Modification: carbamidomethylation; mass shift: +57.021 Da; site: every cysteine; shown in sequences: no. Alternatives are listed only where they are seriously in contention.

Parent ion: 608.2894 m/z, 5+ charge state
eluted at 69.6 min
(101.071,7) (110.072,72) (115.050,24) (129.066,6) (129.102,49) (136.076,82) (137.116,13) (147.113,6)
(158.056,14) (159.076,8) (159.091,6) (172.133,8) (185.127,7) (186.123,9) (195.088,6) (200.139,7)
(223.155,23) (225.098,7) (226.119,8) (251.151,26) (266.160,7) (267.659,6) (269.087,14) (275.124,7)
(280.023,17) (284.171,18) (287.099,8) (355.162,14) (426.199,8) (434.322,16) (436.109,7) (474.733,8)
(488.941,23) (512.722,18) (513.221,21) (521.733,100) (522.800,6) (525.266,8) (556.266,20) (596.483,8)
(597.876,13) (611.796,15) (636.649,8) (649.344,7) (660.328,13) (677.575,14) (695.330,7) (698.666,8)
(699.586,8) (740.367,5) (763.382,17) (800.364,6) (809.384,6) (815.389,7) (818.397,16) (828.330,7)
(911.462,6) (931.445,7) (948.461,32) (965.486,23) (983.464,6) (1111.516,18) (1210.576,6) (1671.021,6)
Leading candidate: [Carbamyl]-NSSYVHGGVDASGKPQEAVYGQNDIHHK
Probability correct: 99%
PTMs: carbamylation on the N-terminus
Molecular formula: C129H193N41O45
Calculated mass: 3036.4074 Da
Matched intensity: 48%
Protein: Ras GTPase-activating protein-binding protein 2 (G3BP2, Q9UN86)
Taxon: Homo sapiens
Neutral mass: 3036.411 Da
Order taken from the database: S2-V5, H6-V9, S12-K14, P15-A18, G21-Q22, I25-H26
Labelled peaks: 101.071 immonium Q, 110.072 immonium H, 129.102 y1-H2O, 136.076 immonium Y, 147.113 y1, 158.056 b1, 266.160 y2-H2O, 267.659 y4^2, 284.171 y2, 355.162 int. PQE, 426.199 int. PQEA, 474.733 y8^2, 525.266 int. PQEAV, 556.266 y9^2, 636.649 y17^3, 649.344 y5, 660.328 y18^3, 698.666 y19^3, 763.382 y6, 809.384 y14-H2O^2, 815.389 y23^3, 818.397 y14^2, 828.330 b8-NH3, 931.445 y8-NH3, 948.461 y8, 1111.516 y9, 1210.576 y10

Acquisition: Sample species: Homo sapiens. Sample conditions: material: cultured cells; method: SILAC triplex (light, medium, heavy), Q Exactive HCD DDA; mixed cell types: embryonic stem cells, embryonic stem cell-derived MSC, bone marrow-derived MSC; extract: cytosolic protein fraction; fraction: 7. Proteins were digested with trypsin. The spectra were recorded with HCD fragmentation.